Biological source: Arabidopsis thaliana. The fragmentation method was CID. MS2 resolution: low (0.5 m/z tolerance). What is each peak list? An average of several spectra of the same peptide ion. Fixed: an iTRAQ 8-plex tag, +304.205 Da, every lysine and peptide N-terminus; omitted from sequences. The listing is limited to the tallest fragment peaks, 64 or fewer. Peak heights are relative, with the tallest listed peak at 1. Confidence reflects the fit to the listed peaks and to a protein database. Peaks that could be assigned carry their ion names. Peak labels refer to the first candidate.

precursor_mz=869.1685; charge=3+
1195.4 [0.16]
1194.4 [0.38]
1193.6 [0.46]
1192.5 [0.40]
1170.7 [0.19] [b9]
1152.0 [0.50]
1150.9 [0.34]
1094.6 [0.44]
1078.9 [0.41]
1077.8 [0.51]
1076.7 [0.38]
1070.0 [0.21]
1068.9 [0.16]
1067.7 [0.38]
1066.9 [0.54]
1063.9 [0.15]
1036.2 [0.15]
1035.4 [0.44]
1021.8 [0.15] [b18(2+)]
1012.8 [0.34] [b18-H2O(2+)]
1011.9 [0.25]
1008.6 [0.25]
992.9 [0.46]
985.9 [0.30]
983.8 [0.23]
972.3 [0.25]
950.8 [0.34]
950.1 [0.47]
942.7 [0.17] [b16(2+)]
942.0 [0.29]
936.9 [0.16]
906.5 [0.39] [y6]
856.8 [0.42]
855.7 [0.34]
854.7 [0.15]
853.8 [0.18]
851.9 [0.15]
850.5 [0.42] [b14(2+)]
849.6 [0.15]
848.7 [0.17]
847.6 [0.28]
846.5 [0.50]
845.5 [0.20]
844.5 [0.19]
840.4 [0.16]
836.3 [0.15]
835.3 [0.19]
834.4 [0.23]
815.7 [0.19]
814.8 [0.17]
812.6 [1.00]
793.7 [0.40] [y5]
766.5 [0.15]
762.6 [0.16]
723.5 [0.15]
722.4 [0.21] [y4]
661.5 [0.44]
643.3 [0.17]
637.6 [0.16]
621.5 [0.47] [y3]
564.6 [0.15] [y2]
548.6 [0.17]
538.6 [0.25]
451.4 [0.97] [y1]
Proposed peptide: DAPALVDLATGQ(deam)EILATGIK, probability 90%
Calculated mass: 2604.4836 Da | Matched intensity: 20% | Residues whose order the peaks leave open: D1-A9, T10-I14